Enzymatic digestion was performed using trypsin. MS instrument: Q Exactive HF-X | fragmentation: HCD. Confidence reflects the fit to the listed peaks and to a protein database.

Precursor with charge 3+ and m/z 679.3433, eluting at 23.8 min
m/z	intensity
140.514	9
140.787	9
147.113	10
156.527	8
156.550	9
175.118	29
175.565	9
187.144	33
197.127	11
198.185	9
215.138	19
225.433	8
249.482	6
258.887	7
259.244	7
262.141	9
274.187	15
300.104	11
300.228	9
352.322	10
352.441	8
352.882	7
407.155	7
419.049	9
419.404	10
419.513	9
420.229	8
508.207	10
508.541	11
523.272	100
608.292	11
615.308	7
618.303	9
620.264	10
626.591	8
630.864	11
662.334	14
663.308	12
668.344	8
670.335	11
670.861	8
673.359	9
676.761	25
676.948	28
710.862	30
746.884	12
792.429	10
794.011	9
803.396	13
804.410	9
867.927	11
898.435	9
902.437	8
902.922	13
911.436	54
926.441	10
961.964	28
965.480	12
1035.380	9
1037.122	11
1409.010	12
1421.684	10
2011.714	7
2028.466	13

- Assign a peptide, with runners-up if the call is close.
  ITSENAPTKETNNIPNHR
Est. probability: 99%

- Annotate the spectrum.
  523.272 = y(4) | 911.436 = y(16)^2 | 187.144 = a(2) | 710.862 = y(12)^2 | 175.118 = y(1) | 961.964 = y(17)^2 | 215.138 = b(2) | 662.334 = y(11)^2 | 803.396 = y(14)^2 | 902.922 = y(16)-NH3^2 | 965.480 = y(8) | 197.127 = b(2)-H2O | 867.927 = y(15)^2 | 262.141 = y(4)^2 | 902.437 = y(16)-H2O^2